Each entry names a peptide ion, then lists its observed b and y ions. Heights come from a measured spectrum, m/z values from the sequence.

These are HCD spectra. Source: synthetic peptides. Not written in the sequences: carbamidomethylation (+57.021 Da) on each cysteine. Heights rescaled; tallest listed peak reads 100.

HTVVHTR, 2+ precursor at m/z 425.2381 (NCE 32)
175.119 27 y1
239.114 41 b2
256.651 2 y4(2+)
276.167 4 y2
338.182 4 b3
356.709 2 y6(2+)
413.226 18 y3
437.251 6 b4
512.294 32 y4
611.362 73 y5
675.357 2 b6
712.410 100 y6

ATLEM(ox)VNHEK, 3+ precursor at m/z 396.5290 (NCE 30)
147.113 50 y1
173.092 91 b2
207.111 3 y3(2+)
276.155 43 y2
313.666 3 y5(2+)
387.184 43 y6(2+)
413.214 79 y3
451.705 74 y7(2+)
508.247 72 y8(2+)
527.257 100 y4
558.771 16 y9(2+)
626.326 94 y5
773.361 99 y6
902.404 97 y7

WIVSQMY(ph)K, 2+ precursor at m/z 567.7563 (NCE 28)
147.113 2 y1
300.171 28 b2
390.142 10 y2
399.239 3 b3
521.183 11 y3
649.242 3 y4
736.274 43 y5
835.342 100 y6
948.426 18 y7

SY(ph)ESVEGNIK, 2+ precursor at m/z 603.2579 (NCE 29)
147.113 13 y1
260.197 5 y2
331.069 100 b2
374.240 3 y3
431.261 35 y4
460.112 43 b3
547.144 16 b4
560.304 61 y5
646.212 4 b5
659.372 30 y6
746.404 87 y7
775.255 4 b6
875.447 93 y8
946.319 3 b8
1059.403 3 b9
1118.477 10 y9

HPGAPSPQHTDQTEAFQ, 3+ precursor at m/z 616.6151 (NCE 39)
147.076 100 y1
235.119 79 b2
274.135 27 b6(2+)
292.140 3 b3
294.145 23 y2
363.178 12 b4
455.220 3 b9(2+)
505.744 3 b10(2+)
547.262 8 b6
563.257 10 b11(2+)
595.272 2 y5
627.286 6 b12(2+)
651.291 6 y11(2+)
677.810 3 b13(2+)
742.332 3 b14(2+)
772.374 12 b8
909.433 4 b9
1125.507 2 b11

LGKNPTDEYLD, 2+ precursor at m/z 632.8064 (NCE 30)
134.045 9 y1
171.113 7 b2
247.129 69 y2
299.208 8 b3
363.693 8 b7(2+)
410.192 7 y3
413.251 33 b4
428.214 22 b8(2+)
509.746 39 b9(2+)
539.235 2 y4
566.288 9 b10(2+)
611.351 8 b6
726.378 11 b7
852.362 12 y7
855.421 56 b8
966.405 2 y8
1018.484 100 b9
1094.500 4 y9
1131.568 3 b10
1151.521 8 y10

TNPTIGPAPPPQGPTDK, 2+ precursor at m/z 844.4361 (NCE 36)
147.113 4 y1
216.098 31 b2
262.140 2 y2
313.151 3 b3
414.198 4 b4
420.217 12 y8(2+)
460.240 5 y4
468.743 10 y9(2+)
517.262 13 y5
645.320 5 y6
742.373 28 y7
839.426 45 y8
936.479 100 y9
1007.516 5 y10
1104.568 9 y11
1161.590 23 y12
1274.674 3 y13

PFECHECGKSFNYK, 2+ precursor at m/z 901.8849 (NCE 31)
147.113 20 y1
245.128 84 b2
310.176 93 y2
374.171 75 b3
424.219 75 y3
534.202 55 b4
571.287 34 y4
573.229 12 b9(2+)
616.745 15 b10(2+)
635.288 26 y10(2+)
658.320 89 y5
671.261 62 b5
690.279 21 b11(2+)
715.303 78 y11(2+)
747.300 62 b12(2+)
779.824 91 y12(2+)
786.414 11 y6
800.303 85 b6
828.832 79 b13(2+)
843.436 42 y7
853.359 100 y13(2+)
960.334 54 b7
1003.467 88 y8
1017.355 24 b8
1132.509 78 y9
1145.450 61 b9
1232.482 13 b10
1269.568 61 y10
1379.551 21 b11
1429.599 44 y11
1493.594 28 b12
1558.641 25 y12
1656.657 6 b13
1705.710 6 y13

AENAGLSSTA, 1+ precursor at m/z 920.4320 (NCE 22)
278.135 2 y3
315.130 5 b3
365.167 3 y4
386.167 9 b4
443.188 14 b5
478.251 13 y5
535.272 30 y6
556.273 100 b6
606.309 23 y7
643.305 61 b7
720.352 30 y8
730.337 34 b8
831.384 45 b9
849.395 2 y9